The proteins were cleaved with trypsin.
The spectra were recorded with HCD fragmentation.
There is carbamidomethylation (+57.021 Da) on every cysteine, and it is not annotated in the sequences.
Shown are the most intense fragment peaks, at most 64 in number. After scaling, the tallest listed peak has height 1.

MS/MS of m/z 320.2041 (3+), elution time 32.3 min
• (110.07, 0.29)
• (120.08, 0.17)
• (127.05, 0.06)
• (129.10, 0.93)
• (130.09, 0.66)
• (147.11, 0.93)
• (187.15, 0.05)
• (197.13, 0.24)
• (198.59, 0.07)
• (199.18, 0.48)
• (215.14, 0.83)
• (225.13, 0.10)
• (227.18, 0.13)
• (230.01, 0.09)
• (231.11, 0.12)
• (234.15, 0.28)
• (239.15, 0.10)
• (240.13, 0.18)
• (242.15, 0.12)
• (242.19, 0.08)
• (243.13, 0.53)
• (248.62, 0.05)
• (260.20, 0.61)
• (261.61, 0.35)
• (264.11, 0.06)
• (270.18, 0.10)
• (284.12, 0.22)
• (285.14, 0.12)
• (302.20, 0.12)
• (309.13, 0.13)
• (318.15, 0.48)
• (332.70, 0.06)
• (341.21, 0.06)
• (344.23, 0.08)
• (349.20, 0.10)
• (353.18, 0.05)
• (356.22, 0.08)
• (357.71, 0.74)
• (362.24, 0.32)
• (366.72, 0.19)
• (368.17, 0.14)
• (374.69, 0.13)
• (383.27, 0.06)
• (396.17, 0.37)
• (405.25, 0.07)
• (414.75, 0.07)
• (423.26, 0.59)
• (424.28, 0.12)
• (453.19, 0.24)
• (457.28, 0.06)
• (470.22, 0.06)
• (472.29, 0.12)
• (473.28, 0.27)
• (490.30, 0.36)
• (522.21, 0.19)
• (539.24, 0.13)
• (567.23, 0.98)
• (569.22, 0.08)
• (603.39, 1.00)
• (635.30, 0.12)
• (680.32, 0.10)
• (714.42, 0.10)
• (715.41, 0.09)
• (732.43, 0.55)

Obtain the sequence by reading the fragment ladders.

In neutral form, the 3+ precursor at m/z 320.2041 has a mass of 957.590 Da.

Beginning at water plus a proton (19.018), read the y ions from the C-terminus:
y1 147.11: +128.09 = K
y2 234.15: +87.04 = S
y3 362.24: +128.09 = K
y4 490.30: +128.06 = Q
y5 603.39: +113.09 = L/I
y6 732.43: +129.04 = E
Step from the final y ion to the whole peptide (MH+): 226.17 = a gap consistent with L/I + L/I

The b ladder begins at 1.007 (a proton) and is read from the N-terminus:
b2 227.18: +226.17 = a gap consistent with L/I + L/I
b3 356.22: +129.04 = E

Reading, N- to C-terminus: [226.17]ELQKSK (unresolved stretches are given as masses). Mass does not tell L from I, so L stands for either.

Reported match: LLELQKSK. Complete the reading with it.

226.17 Da is LL, whose residues add up to 226.168.
The whole peptide comes to 957.586 Da, against 957.590 measured.

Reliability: 0.99
Marked peaks:
y1-H2O: 129.10
y1-NH3: 130.09
y1: 147.11
a2: 199.18
internal-LE-CO: 215.14
internal-LE-H2O: 225.13
b2: 227.18
y2: 234.15
internal-LQ: 242.15
internal-LE: 243.13
y5(2+): 302.20
y3-H2O: 344.23
b3: 356.22
y6-H2O(2+): 357.71
y3: 362.24
y6(2+): 366.72
y7-NH3(2+): 414.75
y7(2+): 423.26
internal-LQKS: 457.28
y4-H2O: 472.29
y4-NH3: 473.28
y4: 490.30
y5: 603.39
y6-H2O: 714.42
y6: 732.43